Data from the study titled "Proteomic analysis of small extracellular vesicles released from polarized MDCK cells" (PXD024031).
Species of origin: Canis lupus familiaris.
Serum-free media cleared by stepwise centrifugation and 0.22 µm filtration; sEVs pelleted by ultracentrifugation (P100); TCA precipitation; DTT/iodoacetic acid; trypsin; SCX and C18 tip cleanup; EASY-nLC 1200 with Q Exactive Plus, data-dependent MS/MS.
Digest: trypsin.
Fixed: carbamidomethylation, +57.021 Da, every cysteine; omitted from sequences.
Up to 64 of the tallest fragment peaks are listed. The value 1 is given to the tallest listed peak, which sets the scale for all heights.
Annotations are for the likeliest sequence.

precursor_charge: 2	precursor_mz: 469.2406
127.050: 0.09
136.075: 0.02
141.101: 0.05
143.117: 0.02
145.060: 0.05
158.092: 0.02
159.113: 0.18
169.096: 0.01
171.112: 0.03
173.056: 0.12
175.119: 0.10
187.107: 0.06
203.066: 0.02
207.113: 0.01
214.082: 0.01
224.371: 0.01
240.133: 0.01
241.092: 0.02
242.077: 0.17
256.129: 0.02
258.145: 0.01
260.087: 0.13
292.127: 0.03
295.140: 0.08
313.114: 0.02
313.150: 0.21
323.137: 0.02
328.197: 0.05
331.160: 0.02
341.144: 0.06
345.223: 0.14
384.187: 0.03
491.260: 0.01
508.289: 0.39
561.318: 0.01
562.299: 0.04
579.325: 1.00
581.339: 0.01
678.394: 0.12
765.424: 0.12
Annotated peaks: 175.119 = y1, 345.223 = y3, 508.289 = y4, 579.325 = y5, 678.394 = y6, 765.424 = y7, 173.056 = b2, 260.087 = b3, 158.092 = y1-17, 328.197 = y3-17, 491.260 = y4-17, 562.299 = y5-17, 242.077 = b3-18, 341.144 = b4-18, 145.060 = a2, 143.117 = int VA-28, 159.113 = int SV-28, 169.096 = int SV-18, 171.112 = int VA, 187.107 = int SV, 203.066 = int DS, 240.133 = int SVA-18, 258.145 = int SVA, 292.127 = int AYG, 136.075 = immonium Y
First choice: GDSVAYGLR (very strong)
Chemical formula: C40H64N12O14
Mass error: +0.2 ppm
Backbone bonds with an ion: 6 of 8
Observed mass: 936.467 Da
Order not shown by the fragments: G1-D2, G7-L8